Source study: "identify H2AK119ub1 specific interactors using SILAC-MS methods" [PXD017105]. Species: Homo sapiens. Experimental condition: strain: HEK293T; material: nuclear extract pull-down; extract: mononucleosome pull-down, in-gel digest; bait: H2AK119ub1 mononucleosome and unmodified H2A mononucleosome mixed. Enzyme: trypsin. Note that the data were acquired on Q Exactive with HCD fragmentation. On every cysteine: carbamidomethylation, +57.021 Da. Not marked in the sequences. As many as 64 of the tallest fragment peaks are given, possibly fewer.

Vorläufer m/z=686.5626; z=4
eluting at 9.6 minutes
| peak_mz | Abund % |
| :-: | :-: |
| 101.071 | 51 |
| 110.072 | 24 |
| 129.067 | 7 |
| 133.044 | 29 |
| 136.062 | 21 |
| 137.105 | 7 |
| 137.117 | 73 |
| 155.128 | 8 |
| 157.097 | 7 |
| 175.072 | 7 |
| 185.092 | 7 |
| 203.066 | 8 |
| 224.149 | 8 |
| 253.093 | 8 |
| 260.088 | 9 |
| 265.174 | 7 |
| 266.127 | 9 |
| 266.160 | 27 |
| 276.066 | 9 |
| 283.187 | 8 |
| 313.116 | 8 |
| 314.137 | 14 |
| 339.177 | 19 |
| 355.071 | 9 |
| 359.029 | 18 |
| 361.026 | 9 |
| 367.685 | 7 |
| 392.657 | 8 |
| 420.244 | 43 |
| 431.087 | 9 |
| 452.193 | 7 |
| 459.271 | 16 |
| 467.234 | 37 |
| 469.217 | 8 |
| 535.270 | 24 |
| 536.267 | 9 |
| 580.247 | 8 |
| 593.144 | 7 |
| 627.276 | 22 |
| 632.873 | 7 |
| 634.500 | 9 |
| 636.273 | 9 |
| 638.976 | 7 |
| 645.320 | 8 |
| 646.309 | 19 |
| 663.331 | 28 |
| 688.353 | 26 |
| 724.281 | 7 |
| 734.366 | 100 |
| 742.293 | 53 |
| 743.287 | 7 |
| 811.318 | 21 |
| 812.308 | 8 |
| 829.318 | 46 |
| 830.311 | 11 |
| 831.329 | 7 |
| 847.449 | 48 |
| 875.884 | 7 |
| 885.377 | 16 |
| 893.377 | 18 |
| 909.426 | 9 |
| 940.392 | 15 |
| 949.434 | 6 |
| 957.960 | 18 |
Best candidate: K(+8)SDGACDSPSSDK(+8)ENSSQIAQDHQK(+8)
Confidence in the match: 0.99
Molecular formula: C88[13C]18H171N29[15N]6O47S
Matched intensity: 77%
Source protein: Tyrosine-protein kinase BAZ1B (BAZ1B, Q9UIG0)
Location: 151-175
Measured neutral mass: 2742.221 Da
Order taken from the database: K1-S2, G4-A5, S10-Q18
Fragment ions: y6+ (734.37) | y1-H2O+ (137.12) | b7+ (742.29) | imm Q (101.07) | y7+ (847.45) | b8+ (829.32) | y3+ (420.24) | b5+ (467.23) | imm C(cam) (133.04) | y5+ (663.33) | y2-NH3+ (266.16) | imm H (110.07) | y4+ (535.27) | b6+ (627.28) | b8-H2O+ (811.32) | y5-NH3+ (646.31) | b3+ (339.18) | y17++ (957.96) | b18-NH3++ (940.39) | b6++ (314.14) | int. CD (276.07) | int. HQ (266.13) | y16++ (909.43) | int. SDG (260.09) | y1+ (155.13) | int. SD (203.07) | y2+ (283.19) | y5-H2O+ (645.32) | b2+ (224.15) | int. DH (253.09) | b8-NH3+ (812.31) | b7-H2O+ (724.28) | int. SS (175.07) | int. SP (185.09) | y6++ (367.69) | y17+++ (638.98) | y2-H2O+ (265.17) | int. SP-CO (157.10) | int. GA (129.07) | y17-NH3++ (949.43)